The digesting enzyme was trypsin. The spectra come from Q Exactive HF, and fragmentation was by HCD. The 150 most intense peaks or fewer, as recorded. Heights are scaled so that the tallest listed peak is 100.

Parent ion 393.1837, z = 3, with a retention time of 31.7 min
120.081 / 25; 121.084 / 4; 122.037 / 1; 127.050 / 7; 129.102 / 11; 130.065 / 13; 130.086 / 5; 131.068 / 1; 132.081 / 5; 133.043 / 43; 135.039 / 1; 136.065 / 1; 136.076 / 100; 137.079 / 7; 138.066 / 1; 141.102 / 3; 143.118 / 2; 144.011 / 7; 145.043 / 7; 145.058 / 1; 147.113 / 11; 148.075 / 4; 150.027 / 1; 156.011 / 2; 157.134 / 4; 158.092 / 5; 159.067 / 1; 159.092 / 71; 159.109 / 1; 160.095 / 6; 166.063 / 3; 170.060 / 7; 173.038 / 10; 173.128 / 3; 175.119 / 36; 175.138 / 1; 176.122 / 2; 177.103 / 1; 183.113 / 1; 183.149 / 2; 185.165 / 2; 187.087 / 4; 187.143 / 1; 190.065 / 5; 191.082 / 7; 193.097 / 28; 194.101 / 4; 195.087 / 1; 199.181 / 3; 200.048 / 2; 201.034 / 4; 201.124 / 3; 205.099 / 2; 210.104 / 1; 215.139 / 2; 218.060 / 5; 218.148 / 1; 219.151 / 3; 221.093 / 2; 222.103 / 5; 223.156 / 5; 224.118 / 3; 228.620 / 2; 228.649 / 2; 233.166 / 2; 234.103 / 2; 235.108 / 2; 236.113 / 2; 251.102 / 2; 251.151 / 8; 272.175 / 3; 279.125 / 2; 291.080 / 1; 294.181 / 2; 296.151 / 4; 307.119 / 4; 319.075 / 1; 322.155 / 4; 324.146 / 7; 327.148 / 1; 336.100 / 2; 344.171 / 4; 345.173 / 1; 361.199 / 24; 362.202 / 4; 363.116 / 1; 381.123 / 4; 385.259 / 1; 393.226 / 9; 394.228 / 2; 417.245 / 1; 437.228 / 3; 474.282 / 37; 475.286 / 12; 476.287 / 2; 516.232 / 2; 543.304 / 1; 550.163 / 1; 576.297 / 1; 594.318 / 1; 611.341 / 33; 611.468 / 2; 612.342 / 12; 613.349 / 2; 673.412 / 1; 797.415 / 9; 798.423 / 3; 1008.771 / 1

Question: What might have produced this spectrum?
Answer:
1) C[+57.0215]GYWHLWR 99%

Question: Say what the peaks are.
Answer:
ion	m/z
y1	175.12
y2	361.20
y3	474.28
y4	611.34
y5	797.42
b2	218.06
b3	381.12
y1-NH3	158.09
y2-NH3	344.17
y4-NH3	594.32
b2-H2O	200.05
b3-H2O	363.12
a1	133.04
a2	190.07
internal GY-CO	193.10
internal GY	221.09
internal HL-CO	223.16
internal HL	251.15
internal WH-CO	296.15
internal WH	324.15
internal WHL	437.23
Y immonium	136.08
W immonium	159.09
Y immonium M+1	137.08
W immonium M+1	160.10
y1 M+1	176.12
internal GY-CO M+1	194.10
y2-NH3 M+1	345.17
y2 M+1	362.20
y3 M+1	475.29
y3 M+2	476.29
y4 M+1	612.34
y4 M+2	613.35
y5 M+1	798.42